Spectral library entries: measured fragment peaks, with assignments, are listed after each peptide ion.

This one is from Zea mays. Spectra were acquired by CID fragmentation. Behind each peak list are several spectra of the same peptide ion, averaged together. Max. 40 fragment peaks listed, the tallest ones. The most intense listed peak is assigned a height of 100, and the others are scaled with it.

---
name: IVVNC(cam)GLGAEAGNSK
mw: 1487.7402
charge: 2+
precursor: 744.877
MZ: [213.154, 312.222, 405.201, 426.263, 476.239, 544.247, 586.293, 589.258, 605.280, 638.791, 643.311, 676.316, 728.402, 733.337, 736.355, 756.397, 846.422, 885.451, 903.440, 1063.470, 1177.513, 1276.582]
rel_int: [20, 17, 21, 16, 26, 11, 19, 29, 30, 57, 13, 23, 10, 100, 28, 16, 28, 8, 77, 49, 54, 31]
assignment: ["b2", "b3", "y4", "b4", "y5", null, "b5", "y12++", "y6", "y13++", "b6", "y7", "a7", "y8", "prec-NH3++", "b7", "y9", null, "y10", "y11", "y12", "y13"]
How sure: 99%